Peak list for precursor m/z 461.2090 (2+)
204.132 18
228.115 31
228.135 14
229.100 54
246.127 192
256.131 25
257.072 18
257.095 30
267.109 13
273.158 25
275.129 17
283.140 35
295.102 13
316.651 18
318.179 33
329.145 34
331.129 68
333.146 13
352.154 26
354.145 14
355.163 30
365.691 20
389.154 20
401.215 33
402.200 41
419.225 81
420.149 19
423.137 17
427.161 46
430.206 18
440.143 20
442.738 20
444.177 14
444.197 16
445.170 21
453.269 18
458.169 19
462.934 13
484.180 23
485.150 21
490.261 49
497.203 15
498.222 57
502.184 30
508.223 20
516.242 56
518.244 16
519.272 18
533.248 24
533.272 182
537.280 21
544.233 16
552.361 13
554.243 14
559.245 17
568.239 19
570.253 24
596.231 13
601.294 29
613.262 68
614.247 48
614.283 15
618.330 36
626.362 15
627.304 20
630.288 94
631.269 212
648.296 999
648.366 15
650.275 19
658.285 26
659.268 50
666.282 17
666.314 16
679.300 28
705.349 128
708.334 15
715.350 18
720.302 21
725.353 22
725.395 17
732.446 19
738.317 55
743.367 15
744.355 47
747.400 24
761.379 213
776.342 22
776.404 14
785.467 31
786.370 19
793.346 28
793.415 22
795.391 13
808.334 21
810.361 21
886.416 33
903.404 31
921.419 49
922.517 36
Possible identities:
  C[Carbamidomethyl]IDNTNGK	confident, 99%
Formula: C35H60N12O15S; Calculated mass: 920.4022 Da; Error: +1.4 ppm; Backbone bonds with an ion: 6 of 7; Neutral mass: 920.403 Da
Interpreted peaks: 204.132 y2 | 318.179 y3 | 419.225 y4 | 533.272 y5 | 648.296 y6 | 761.379 y7 | 389.154 b3 | 401.215 y4-H2O | 402.200 y4-NH3 | 516.242 y5-NH3 | 630.288 y6-H2O | 631.269 y6-NH3 | 743.367 y7-H2O | 744.355 y7-NH3 | 246.127 a2 | 445.170 internal DNTN

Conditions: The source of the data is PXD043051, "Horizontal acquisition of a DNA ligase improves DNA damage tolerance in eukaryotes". Sampled organism(s): Adineta vaga. Sample conditions: material: whole animal soluble protein extract. Digestion enzyme: trypsin. The instrument was timsTOF Pro.